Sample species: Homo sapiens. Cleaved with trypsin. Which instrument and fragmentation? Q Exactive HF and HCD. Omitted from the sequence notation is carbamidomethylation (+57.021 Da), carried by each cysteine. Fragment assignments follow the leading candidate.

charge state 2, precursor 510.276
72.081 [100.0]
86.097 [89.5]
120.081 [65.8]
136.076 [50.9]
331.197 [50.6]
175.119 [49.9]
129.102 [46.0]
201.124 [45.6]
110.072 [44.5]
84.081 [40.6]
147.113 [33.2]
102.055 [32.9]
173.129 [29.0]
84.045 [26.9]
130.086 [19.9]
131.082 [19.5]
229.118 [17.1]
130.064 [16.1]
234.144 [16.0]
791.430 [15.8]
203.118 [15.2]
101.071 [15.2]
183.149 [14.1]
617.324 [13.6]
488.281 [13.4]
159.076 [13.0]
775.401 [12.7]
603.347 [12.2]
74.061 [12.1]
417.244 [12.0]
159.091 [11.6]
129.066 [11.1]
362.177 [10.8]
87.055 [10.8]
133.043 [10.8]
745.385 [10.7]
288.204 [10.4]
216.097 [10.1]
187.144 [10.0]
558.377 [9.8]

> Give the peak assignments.
- 72.08: V immonium
- 74.06: T immonium
- 84.05: E-H2O immonium
- 84.08: K-NH3 immonium
- 86.10: L/I immonium
- 102.06: E immonium
- 129.10: y1-H2O
- 130.09: y1-NH3
- 147.11: y1
- 201.12: a2
- 229.12: b2
- 234.14: y2
- 331.20: y3
- 362.18: TLM(+15.99) internal
- 791.43: y7

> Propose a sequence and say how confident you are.
VETLM(+15.99)VPSK - confident, 99%
Another precursor seems to contribute: VGGHAAEYGAEALER (3+, m/z 510.58): y1 175.12, y3 417.24, y4 488.28, y5 617.32, y7 745.39